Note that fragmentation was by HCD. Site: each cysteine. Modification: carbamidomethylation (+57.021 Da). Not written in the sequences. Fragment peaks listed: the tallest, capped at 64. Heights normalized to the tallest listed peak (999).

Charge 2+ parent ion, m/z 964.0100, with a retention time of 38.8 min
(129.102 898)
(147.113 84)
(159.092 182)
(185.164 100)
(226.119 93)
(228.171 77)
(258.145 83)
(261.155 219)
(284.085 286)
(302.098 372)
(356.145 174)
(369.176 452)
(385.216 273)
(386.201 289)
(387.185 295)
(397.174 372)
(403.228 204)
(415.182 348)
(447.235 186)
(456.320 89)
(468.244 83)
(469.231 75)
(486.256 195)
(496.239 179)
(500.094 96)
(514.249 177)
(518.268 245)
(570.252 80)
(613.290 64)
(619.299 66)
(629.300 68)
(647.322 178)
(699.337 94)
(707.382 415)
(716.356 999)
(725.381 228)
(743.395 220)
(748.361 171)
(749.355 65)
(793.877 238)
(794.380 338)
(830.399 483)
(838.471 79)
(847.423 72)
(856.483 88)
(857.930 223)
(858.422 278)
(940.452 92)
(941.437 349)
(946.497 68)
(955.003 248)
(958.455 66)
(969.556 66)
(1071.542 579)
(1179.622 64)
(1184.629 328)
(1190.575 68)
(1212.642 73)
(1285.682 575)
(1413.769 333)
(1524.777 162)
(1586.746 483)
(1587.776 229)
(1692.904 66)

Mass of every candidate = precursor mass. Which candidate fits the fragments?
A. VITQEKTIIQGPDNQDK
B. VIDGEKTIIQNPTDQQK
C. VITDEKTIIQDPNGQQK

It's B: VIDGEKTIIQNPTDQQK.

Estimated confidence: firm
Identified fragments: {"147.113": "y1+", "403.228": "y3+", "619.299": "y5+", "716.356": "y6+", "830.399": "y7+", "958.455": "y8+", "1071.542": "y9+", "1184.629": "y10+", "1285.682": "y11+", "1413.769": "y12+", "707.382": "y12++", "857.930": "y15++", "514.249": "b5+", "743.395": "b7+", "856.483": "b8+", "969.556": "b9+", "1524.777": "b14+", "129.102": "y1-H2O+", "258.145": "y2-NH3+", "385.216": "y3-H2O+", "386.201": "y3-NH3+", "699.337": "y6-NH3+", "940.452": "y8-H2O+", "941.437": "y8-NH3+", "496.239": "b5-H2O+", "725.381": "b7-H2O+", "838.471": "b8-H2O+", "185.164": "a2+", "486.256": "a5+", "955.003": "p-H2O++", "284.085": "DGE-H2O internal", "302.098": "DGE internal", "415.182": "IDGE internal", "456.320": "KTII internal", "570.252": "PTDQQ internal"}